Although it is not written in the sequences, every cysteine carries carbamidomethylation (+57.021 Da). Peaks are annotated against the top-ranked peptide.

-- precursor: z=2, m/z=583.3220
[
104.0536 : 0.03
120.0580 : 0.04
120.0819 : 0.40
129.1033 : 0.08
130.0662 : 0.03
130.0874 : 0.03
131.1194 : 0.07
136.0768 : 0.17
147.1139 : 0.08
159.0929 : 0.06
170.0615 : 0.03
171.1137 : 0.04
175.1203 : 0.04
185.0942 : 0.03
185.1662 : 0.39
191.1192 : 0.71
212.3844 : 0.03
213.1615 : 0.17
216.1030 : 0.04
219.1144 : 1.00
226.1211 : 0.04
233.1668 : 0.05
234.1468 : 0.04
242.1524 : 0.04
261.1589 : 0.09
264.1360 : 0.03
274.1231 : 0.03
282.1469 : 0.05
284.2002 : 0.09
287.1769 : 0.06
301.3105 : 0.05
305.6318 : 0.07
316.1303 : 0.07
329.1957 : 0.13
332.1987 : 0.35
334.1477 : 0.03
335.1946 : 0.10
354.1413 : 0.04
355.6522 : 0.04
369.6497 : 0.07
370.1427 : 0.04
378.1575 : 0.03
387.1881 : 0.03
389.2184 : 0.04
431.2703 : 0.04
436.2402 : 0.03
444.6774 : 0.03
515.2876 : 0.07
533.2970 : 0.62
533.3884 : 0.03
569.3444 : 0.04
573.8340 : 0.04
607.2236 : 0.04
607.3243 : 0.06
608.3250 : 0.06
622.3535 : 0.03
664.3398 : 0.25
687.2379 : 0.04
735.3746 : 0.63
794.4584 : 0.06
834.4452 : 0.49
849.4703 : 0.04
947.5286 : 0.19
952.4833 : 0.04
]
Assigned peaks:
147.1139,y1 +K
234.1468,y2 +S
335.1946,y3 +T
436.2402,y4 +T
533.2970,y5 +P
664.3398,y6 +M
735.3746,y7 +A
834.4452,y8 +V
947.5286,y9 +I
219.1144,b2 +AF
332.1987,b3 +I
431.2703,b4 +V
129.1033,y1-H2O
130.0874,y1-NH3
515.2876,y5-H2O
191.1192,a2
171.1137,VA internal
185.1662,IV-CO internal
213.1615,IV internal
284.2002,IVA internal
387.1881,PTTS internal
104.0536,imm(M)
120.0819,imm(F)
Interpretation: AFIVAMPTTSK [high]
Modifications: none
Formula: C53H88N12O15S
Theoretical neutral mass: 1164.6213 Da
Precursor error: +7.0 ppm
Backbone bonds with an ion: 9 of 10
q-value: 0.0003
Source protein: Fibronectin type III domain-containing protein 1 (FNDC1, Q4ZHG4)
Protein positions: 449-459
Observed mass: 1164.629 Da

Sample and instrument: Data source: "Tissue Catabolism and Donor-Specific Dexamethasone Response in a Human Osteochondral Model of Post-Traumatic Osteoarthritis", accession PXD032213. The sample derives from Homo sapiens. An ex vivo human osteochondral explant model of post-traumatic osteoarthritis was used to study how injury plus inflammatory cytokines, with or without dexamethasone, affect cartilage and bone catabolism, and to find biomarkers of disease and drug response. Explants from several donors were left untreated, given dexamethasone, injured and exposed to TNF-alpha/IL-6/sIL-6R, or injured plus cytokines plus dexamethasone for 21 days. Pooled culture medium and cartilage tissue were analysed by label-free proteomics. Sample details: material: explant culture medium; clinical group: normal (Collins grade 0-1); treatment: mechanical injury + TNF-alpha/IL-6/sIL-6R; dose: 60% strain impact; 25 ng/mL TNF-alpha + 50 ng/mL IL-6 + 250 ng/mL sIL-6R; time: pooled medium days 3-21; medium: low-glucose phenol red-free DMEM. Digestion was done with trypsin. Peptides were fragmented with HCD and the spectra were recorded on Q Exactive HF-X.